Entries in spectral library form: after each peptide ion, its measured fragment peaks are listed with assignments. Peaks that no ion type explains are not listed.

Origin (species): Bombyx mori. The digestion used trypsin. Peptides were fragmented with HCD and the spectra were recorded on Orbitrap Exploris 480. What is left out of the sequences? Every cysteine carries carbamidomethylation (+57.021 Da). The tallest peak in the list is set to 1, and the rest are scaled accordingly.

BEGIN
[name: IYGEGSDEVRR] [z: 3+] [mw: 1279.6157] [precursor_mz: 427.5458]
136.076 | 1.00 Y immonium
502.742 | 0.64 y9(2+)
584.273 | 0.42 y10(2+)
175.119 | 0.30 y1
249.160 | 0.27 a2
409.710 | 0.21 y7(2+)
280.169 | 0.17 y4(2+)
801.386 | 0.10 y7-17
159.077 | 0.09 internal GE-28
187.071 | 0.09 internal GE
221.092 | 0.08 internal YG
474.231 | 0.06 y8(2+)
215.648 | 0.06 y3(2+)
657.336 | 0.04 y5-17
542.306 | 0.04 y4-17
575.273 | 0.04 y10-18(2+)
987.455 | 0.04 y9-17
493.738 | 0.03 y9-18(2+)
413.261 | 0.03 y3-17
277.155 | 0.03 b2
158.093 | 0.03 y1-17
559.332 | 0.03 y4
818.404 | 0.03 y7
314.195 | 0.03 y2-17
575.763 | 0.03 y10-17(2+)
465.226 | 0.03 y8-18(2+)
193.097 | 0.03 internal YG-28
744.366 | 0.02 y6-17
244.093 | 0.02 internal GEG
520.237 | 0.02 b5
430.289 | 0.02 y3
930.431 | 0.02 y8-17
381.199 | 0.02 y6(2+)
350.134 | 0.02 internal YGE
800.408 | 0.01 y7-18
145.061 | 0.01 internal GS
1004.482 | 0.01 y9
337.683 | 0.01 y5(2+)
271.161 | 0.01 y4-18(2+)
END
Certainty: confident, 99%

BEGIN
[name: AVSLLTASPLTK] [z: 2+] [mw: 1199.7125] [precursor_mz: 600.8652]
143.118 | 1.00 a2
717.415 | 0.89 y7
458.298 | 0.74 y4
171.113 | 0.58 b2
830.499 | 0.57 y8
258.145 | 0.44 b3
240.134 | 0.43 b3-18
173.129 | 0.39 internal SL-28
1030.616 | 0.31 y10
545.329 | 0.30 y5
616.367 | 0.30 y6
201.124 | 0.29 internal SL
353.219 | 0.25 b4-18
248.161 | 0.24 y2
371.230 | 0.12 b4
312.192 | 0.11 internal PLT
314.208 | 0.11 internal SLL
812.487 | 0.10 y8-18
147.113 | 0.09 y1
943.578 | 0.09 y9
343.238 | 0.07 y3-18
215.139 | 0.07 internal LT
129.102 | 0.07 y1-18
199.181 | 0.07 internal LL-28
211.144 | 0.06 internal PL
699.401 | 0.06 y7-18
1012.610 | 0.06 y10-18
187.144 | 0.05 internal LT-28
440.287 | 0.05 y4-18
230.150 | 0.05 a3
527.321 | 0.04 y5-18
406.749 | 0.04 y8-18(2+)
183.150 | 0.04 internal PL-28
296.197 | 0.04 internal SLL-18
294.183 | 0.04 internal PLT-18
173.093 | 0.04 internal TA
598.353 | 0.04 y6-18
415.257 | 0.03 internal SLLT
130.087 | 0.03 y1-17
399.225 | 0.03 internal SPLT
227.175 | 0.03 internal LL
298.177 | 0.03 internal SPL
187.109 | 0.03 internal VS
361.248 | 0.03 y3
260.124 | 0.03 internal TAS
197.128 | 0.03 internal LT-18
506.804 | 0.02 y10-18(2+)
357.178 | 0.02 internal TASP
280.166 | 0.02 internal SPL-18
925.568 | 0.02 y9-18
507.298 | 0.02 y10-17(2+)
159.077 | 0.02 internal AS
466.302 | 0.02 b5-18
END
Certainty: confident, 99%

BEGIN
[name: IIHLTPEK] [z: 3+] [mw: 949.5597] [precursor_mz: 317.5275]
110.071 | 1.00 H immonium
147.113 | 0.96 y1
373.209 | 0.84 y3
129.102 | 0.81 y1-18
130.086 | 0.70 y1-17
362.703 | 0.68 y6(2+)
364.235 | 0.49 b3
258.145 | 0.22 y2-18
587.343 | 0.22 y5
474.256 | 0.21 y4
352.198 | 0.19 internal HLT
465.282 | 0.19 internal IHLT
276.156 | 0.17 y2
187.108 | 0.13 y3(2+)
102.055 | 0.13 E immonium
353.700 | 0.12 y6-18(2+)
569.328 | 0.10 y5-18
199.180 | 0.10 a2
419.248 | 0.08 y7(2+)
724.403 | 0.07 y6
346.223 | 0.06 b3-18
101.107 | 0.06 K immonium
456.245 | 0.05 y4-18
334.191 | 0.04 internal HLT-18
END
Certainty: confident, 99%